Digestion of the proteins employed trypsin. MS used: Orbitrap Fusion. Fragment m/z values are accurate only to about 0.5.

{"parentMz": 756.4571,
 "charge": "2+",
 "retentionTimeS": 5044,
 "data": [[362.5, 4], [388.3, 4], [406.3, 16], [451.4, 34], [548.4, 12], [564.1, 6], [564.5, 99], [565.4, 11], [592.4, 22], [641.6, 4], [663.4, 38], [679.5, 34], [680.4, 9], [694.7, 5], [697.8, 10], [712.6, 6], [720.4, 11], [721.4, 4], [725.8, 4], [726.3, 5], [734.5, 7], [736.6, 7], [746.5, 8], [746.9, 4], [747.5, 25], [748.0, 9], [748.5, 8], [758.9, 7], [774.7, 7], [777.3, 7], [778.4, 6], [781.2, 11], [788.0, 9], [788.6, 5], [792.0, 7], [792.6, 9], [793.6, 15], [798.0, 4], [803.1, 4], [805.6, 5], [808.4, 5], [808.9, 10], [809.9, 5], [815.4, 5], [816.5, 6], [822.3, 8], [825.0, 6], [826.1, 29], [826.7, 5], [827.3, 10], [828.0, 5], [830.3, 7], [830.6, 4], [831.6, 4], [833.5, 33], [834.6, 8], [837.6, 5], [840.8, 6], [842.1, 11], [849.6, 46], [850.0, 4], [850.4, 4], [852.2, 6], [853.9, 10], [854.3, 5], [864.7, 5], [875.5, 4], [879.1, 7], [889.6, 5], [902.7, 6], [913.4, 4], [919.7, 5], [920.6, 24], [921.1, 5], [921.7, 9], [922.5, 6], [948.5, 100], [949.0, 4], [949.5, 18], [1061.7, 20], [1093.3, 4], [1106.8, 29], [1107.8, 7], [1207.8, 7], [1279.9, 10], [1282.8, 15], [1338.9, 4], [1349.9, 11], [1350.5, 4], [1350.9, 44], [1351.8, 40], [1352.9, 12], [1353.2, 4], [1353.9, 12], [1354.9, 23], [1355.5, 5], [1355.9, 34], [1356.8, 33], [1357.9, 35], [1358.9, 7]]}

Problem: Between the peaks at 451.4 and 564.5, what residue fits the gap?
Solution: Gap 113.1: leucine or isoleucine (L/I), residue mass 113.1.

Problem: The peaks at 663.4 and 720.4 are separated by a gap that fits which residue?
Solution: gap=57.0; residue=glycine (G); residue mass=57.0

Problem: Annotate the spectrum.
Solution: y(1) 451.4, y(2) 564.5, y(3) 679.5, y(4) 792.6, y(5) 849.6, y(6) 920.6, y(7) 1106.8, b(1) 406.3, b(2) 592.4, b(3) 663.4, b(4) 720.4, b(5) 833.5, b(6) 948.5, b(7) 1061.7, y(5)-18 831.6, b(5)-18 815.4, prec-18^2 747.5, y(2) M+1 565.4, y(3) M+1 680.4, b(4) M+1 721.4, b(5) M+1 834.6, y(7) M+1 1107.8

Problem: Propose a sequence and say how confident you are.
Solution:
- (+304.21)-TWAGIDLK(+304.21)	99%